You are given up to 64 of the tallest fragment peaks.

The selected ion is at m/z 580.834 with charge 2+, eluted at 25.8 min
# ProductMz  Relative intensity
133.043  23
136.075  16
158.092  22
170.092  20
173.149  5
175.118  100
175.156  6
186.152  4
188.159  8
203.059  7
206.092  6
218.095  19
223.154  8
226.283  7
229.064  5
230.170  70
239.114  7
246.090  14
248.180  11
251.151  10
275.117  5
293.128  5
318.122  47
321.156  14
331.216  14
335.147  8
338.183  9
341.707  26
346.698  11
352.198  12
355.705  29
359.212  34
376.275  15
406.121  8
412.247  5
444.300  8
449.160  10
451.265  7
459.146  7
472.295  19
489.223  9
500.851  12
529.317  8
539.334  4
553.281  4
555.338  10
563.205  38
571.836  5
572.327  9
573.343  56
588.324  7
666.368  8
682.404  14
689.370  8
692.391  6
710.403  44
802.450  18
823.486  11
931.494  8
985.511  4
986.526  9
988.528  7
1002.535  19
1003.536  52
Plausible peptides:
- [TMT6plex]-ELTHIYR: 99%
Formula: C50[13C]4H86N13[15N]O14
Monoisotopic mass: 1159.6552 Da
Explained intensity: 55%
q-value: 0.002
Source protein: Oxysterol-binding protein 1 (OSBP, P22059)
Location: 782-788
Precursor neutral mass: 1159.653 Da
Order not fixed by the main ion series: none
Matched peaks: 175.118 is y(1), 230.170 is cleaved tag, 573.343 is b(3), 710.403 is b(4), 359.212 is b(1), 355.705 is b(4)²⁺, 158.092 is y(1)-NH3, 472.295 is b(2), 802.450 is y(6), 136.075 is imm. Y, 682.404 is a(4), 321.156 is y(2)-NH3, 331.216 is a(1), 352.198 is internal LTH, 823.486 is b(5), 346.698 is b(4)-H2O²⁺, 251.151 is internal HI, 555.338 is b(3)-H2O, 338.183 is y(2), 689.370 is y(5), 444.300 is a(2), 223.154 is internal HI-CO, 239.114 is internal TH, 451.265 is y(3), 588.324 is y(4), 692.391 is b(4)-H2O, 412.247 is b(5)²⁺

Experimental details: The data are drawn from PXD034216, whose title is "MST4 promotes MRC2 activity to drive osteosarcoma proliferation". Sample from Homo sapiens. Cell pellets lysed in SDT buffer, FASP trypsin digestion, TMT 6-plex labelling, high-pH reverse-phase fractionation, nanoLC C18 separation, Orbitrap data-dependent top10 HCD acquisition in positive mode. Recorded for this sample: strain: SaOS-2; material: osteosarcoma cells; tmt mix: MST4 overexpression and empty vector control, three replicates each. Protein cleavage by trypsin. Mass spectrometer Orbitrap Fusion, fragmentation HCD.